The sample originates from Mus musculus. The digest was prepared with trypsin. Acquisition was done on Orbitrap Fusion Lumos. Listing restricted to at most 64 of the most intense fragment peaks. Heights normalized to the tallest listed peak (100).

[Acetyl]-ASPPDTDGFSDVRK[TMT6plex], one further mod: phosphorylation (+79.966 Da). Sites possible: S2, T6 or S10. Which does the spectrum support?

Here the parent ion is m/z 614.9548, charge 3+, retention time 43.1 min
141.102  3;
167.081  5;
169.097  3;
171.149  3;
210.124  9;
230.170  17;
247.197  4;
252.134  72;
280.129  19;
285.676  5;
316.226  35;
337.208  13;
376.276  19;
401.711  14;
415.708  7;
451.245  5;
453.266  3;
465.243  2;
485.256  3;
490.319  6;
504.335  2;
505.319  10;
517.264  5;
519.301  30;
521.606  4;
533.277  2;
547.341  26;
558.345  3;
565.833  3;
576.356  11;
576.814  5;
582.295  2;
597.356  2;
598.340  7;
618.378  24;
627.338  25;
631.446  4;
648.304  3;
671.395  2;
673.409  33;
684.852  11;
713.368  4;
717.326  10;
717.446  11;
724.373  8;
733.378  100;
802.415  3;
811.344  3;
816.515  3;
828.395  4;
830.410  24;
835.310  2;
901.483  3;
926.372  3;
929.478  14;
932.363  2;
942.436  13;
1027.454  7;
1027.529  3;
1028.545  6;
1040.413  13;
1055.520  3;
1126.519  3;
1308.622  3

[Acetyl]-AS[Phospho]PPDTDGFSDVRK[TMT6plex], modified at S2. The evidence from y9++ at 627.338, y10++ at 684.852 and y11++ at 733.378 fits S2 and not T6. The ions y7++ at 519.301, y9++ at 627.338 and y11++ at 733.378 fit S2 and not S10.

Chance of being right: 99%
Fragment assignments:
y1: 376.276
y3: 631.446
y3++: 316.226
y7++: 519.301
y8++: 576.814
y9++: 627.338
y10++: 684.852
y11++: 733.378
y12+++: 521.606
y11-H2O++: 724.373
b3-H3PO4: 280.129
prec-H3PO4+++: 582.295
whole tag: 230.170